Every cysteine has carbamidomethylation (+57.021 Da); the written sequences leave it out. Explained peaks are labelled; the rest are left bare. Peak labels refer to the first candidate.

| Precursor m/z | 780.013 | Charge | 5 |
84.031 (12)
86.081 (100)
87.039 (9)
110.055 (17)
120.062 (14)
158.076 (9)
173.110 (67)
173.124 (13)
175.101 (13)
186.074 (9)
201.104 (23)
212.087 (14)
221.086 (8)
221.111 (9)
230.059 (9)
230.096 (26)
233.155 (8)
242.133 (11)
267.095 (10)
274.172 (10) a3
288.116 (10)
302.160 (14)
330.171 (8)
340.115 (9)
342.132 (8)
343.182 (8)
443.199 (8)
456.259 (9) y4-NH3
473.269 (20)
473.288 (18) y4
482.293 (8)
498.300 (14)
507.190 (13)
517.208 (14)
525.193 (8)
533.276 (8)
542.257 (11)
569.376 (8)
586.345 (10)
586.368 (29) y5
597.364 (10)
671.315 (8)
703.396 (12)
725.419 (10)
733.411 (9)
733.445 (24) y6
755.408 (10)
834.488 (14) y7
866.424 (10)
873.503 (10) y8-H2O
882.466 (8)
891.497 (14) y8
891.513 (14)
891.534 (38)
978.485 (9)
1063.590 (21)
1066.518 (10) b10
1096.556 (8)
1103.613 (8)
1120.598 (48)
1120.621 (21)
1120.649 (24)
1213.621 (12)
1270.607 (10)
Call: SLTQLAEEHGFTVVNQHSDANIIASIGGDGTFLQAVR
Reliability: tentative, 60%
Precursor neutral mass: 3895.029 Da

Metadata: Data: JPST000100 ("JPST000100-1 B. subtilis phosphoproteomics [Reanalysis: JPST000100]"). Sample organism: Bacillus subtilis. Sample conditions: extract: phosphopeptide enrichment. Peptides were generated by digestion with trypsin. Data acquired on TripleTOF 5600.